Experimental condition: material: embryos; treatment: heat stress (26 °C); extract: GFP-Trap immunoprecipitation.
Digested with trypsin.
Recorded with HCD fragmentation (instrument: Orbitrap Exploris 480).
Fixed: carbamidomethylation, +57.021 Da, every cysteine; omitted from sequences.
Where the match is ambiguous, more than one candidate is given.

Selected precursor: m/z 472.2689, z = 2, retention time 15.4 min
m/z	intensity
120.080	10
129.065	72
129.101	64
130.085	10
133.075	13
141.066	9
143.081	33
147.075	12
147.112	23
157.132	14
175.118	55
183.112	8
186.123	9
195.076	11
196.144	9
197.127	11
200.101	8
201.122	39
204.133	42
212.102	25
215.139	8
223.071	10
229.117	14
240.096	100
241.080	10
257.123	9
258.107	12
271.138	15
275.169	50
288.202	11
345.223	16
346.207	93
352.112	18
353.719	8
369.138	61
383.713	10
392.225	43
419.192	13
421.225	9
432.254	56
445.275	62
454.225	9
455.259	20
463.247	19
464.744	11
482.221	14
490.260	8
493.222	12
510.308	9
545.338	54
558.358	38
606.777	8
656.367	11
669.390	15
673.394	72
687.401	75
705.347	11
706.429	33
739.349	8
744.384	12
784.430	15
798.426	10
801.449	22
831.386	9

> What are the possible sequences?
1. AAQQLSAVR [99%]

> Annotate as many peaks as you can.
- b2, 143.081
- y1, 175.118
- b3, 271.138
- y3, 345.223
- y7-H2O++, 392.225
- y4, 432.254
- y5, 545.338
- y6-NH3, 656.367
- y6, 673.394
- y7-NH3, 784.430
- y7, 801.449

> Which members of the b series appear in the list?
b2 and b3.

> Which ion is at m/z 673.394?
m/z 673.394 is y6: the last 6 residues (QLSAVR), charge 1+.